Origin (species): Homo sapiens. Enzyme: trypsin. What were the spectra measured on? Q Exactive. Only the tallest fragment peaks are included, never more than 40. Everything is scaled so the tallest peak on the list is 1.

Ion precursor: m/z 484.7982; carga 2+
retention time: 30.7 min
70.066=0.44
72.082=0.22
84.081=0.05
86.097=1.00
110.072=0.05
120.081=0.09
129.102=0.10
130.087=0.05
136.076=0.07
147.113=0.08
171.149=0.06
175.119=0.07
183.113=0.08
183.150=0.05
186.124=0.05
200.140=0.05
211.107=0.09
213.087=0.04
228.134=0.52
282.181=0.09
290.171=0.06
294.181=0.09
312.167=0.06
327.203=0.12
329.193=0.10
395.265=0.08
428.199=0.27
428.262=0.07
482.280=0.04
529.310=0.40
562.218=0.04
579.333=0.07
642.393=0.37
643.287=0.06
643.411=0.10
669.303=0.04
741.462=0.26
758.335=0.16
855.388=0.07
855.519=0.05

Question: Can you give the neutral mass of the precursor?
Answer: Neutral mass = 2 × (m/z − 1.00728) = 967.582 Da.

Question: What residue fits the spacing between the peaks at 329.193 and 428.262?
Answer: Observed difference: 99.069. Matching residue: valine (V). Residue mass: 99.068.

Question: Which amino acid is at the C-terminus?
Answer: Arginine, symbol R.

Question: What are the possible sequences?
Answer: {"LNVITVGPR": "99%"}

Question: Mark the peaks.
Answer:
70.066  Imm-P
72.082  Imm-V
86.097  Imm-L/I
175.119  y1+
200.140  a2+
211.107  b2-NH3+
228.134  b2+
312.167  y3-NH3+
327.203  b3+
329.193  y3+
428.262  y4+
529.310  y5+
642.393  y6+
741.462  y7+